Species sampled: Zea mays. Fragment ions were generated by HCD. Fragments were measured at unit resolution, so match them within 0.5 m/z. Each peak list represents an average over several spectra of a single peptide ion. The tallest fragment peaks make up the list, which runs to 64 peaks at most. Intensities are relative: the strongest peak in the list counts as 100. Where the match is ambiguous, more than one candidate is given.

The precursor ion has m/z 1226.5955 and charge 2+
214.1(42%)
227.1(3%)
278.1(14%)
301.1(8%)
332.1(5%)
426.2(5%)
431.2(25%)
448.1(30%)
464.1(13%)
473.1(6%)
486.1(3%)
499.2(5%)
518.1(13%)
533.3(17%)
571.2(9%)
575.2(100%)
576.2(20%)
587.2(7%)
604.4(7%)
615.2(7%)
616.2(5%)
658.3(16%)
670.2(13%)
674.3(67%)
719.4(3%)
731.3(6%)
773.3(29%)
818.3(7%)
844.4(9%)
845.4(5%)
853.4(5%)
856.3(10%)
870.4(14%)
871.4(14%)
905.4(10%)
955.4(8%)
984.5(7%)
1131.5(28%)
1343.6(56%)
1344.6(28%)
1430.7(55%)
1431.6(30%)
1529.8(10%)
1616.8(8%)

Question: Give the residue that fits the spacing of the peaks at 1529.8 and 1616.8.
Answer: The spacing comes out at 87.0. That corresponds to serine (S), residue mass 87.0.

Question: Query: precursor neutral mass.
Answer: First m/z − 1.00728, then × 2: 2451.176 Da.

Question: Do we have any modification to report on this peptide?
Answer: None to report.

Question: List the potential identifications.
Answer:
#1 VNYAITSSSVSPDGTEAVVGAQDGK (prob. 99%)

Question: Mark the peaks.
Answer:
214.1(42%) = b2
227.1(3%) = n/a
278.1(14%) = n/a
301.1(8%) = y3-H2O
332.1(5%) = n/a
426.2(5%) = n/a
431.2(25%) = b4-NH3
448.1(30%) = b4
464.1(13%) = n/a
473.1(6%) = n/a
486.1(3%) = n/a
499.2(5%) = n/a
518.1(13%) = y5
533.3(17%) = a5
571.2(9%) = n/a
575.2(100%) = y6
576.2(20%) = y6 isotope
587.2(7%) = n/a
604.4(7%) = n/a
615.2(7%) = n/a
616.2(5%) = n/a
658.3(16%) = n/a
670.2(13%) = n/a
674.3(67%) = y7
719.4(3%) = n/a
731.3(6%) = b7-H2O
773.3(29%) = y8
818.3(7%) = b8-H2O
844.4(9%) = y9
845.4(5%) = y9 isotope
853.4(5%) = n/a
856.3(10%) = n/a
870.4(14%) = n/a
871.4(14%) = n/a
905.4(10%) = b9-H2O
955.4(8%) = y10-H2O
984.5(7%) = n/a
1131.5(28%) = y12
1343.6(56%) = y14
1344.6(28%) = y14 isotope
1430.7(55%) = y15
1431.6(30%) = y15 isotope
1529.8(10%) = y16
1616.8(8%) = y17